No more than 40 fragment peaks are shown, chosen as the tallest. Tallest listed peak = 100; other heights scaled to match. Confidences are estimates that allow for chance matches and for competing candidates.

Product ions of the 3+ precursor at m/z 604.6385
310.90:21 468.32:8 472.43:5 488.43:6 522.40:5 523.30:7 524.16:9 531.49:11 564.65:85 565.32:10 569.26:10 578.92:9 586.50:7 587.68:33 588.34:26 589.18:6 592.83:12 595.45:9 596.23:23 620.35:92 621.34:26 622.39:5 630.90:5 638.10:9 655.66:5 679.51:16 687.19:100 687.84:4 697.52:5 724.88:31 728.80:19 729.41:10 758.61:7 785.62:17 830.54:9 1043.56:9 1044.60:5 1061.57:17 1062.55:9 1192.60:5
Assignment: GPSLITYLDTMPSFNR, probability 0.90
Mods: none | Formula: C81H126N20O25S | Monoisotopic mass: 1810.8924 Da | Mass error: +0.7 ppm | Backbone bonds with an ion: 6 of 15
Peak labels:
m/z 523.30: y4
m/z 620.35: y5
m/z 310.90: y5 2+
m/z 729.41: y12 2+
m/z 468.32: b5
m/z 569.26: b6
m/z 1061.57: b10
m/z 531.49: b10 2+
m/z 1192.60: b11
m/z 1043.56: b10-H2O
m/z 522.40: b10-H2O 2+
m/z 587.68: b11-H2O 2+
m/z 621.34: y5 M+1
m/z 1044.60: b10-H2O M+1
m/z 1062.55: b10 M+1

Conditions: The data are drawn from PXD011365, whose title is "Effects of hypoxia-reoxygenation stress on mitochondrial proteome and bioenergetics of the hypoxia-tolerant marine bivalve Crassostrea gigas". This one is from Magallana gigas. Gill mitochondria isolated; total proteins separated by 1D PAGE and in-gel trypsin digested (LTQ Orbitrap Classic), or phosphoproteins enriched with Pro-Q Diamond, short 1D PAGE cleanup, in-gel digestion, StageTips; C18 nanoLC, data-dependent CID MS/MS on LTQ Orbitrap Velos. Sample conditions: material: gill mitochondria; extract: phosphoprotein-enriched mitochondrial proteins. For digestion, trypsin was used. Fragments were measured at unit resolution, so match them within 0.5 m/z.